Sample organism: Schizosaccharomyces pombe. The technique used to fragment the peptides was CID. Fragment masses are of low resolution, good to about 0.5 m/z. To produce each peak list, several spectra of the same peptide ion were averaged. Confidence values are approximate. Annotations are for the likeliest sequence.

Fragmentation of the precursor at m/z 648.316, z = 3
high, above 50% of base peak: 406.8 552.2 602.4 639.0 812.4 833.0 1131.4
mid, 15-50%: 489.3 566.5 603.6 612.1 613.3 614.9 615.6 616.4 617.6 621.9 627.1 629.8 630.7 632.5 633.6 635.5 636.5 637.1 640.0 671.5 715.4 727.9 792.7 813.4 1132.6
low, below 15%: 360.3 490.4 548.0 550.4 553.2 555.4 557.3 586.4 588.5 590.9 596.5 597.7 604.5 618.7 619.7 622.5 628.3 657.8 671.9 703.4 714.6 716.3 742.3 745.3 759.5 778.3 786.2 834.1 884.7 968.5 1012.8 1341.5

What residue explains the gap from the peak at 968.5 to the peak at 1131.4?
The match is tyrosine (Y): gap 162.9, residue mass 163.1.

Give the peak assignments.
{"y(3)": 360.3, "y(7)(2+)": 406.8, "y(4)": 489.3, "y(4) iso1": 490.4, "b(8)-H2O(2+)": 557.3, "b(8)(2+)": 566.5, "y(5)": 602.4, "y(5) iso1": 603.6, "b(9)(2+)": 614.9, "b(10)(2+)": 671.5, "y(6)": 715.4, "y(6) iso1": 716.3, "b(11)(2+)": 727.9, "y(12)(2+)": 759.5, "b(12)(2+)": 792.7, "y(7)": 812.4, "y(7) iso1": 813.4, "y(13)(2+)": 833.0, "b(7)": 968.5, "b(8)": 1131.4, "b(8) iso1": 1132.6, "b(10)": 1341.5}

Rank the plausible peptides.
DYFIEHYYPLIENAR
Confidence: 99%

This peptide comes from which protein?
Multisite-specific tRNA:(cytosine-C(5))-methyltransferase trm4a (trm4a, Q9HGQ2), residues 75 to 89.

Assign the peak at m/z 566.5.
The peak at m/z 566.5 is b(8)(2+): the first 8 residues (DYFIEHYY), charge 2+.

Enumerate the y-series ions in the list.
y3, y4, y5, y6, y7, y12 and y13.

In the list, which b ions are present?
b7, b8, b9, b10, b11 and b12.